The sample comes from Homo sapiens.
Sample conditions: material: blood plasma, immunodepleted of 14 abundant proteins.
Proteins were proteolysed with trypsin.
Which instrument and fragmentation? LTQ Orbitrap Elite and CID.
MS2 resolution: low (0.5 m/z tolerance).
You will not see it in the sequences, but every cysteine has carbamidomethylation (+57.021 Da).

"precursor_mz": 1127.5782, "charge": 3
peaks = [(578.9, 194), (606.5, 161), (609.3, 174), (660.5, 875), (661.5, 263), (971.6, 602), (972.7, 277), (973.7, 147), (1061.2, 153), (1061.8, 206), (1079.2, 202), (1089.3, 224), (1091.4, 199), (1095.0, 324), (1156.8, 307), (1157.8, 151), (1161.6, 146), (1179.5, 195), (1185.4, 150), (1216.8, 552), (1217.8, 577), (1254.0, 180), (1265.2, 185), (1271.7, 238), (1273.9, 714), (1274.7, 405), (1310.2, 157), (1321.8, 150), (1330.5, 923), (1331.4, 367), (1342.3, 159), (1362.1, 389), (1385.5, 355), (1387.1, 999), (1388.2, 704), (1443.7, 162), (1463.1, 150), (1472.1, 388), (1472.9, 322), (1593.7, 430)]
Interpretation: VPNQGIIINPMLSDETNICN(deam)GKPVDGLTTLR (confidence 40%)
Neutral mass: 3379.713 Da
Fragment matches:
mz,ion
578.9,y11²⁺
609.3,b6
660.5,y6
661.5,y6 isotope
971.6,y9
972.7,y9 isotope
1095.0,y30³⁺
1156.8,y11
1157.8,y11 isotope
1216.8,y22²⁺
1254.0,b23²⁺
1271.7,y12
1273.9,y23²⁺
1330.5,y24²⁺
1387.1,y25²⁺
1472.1,y27²⁺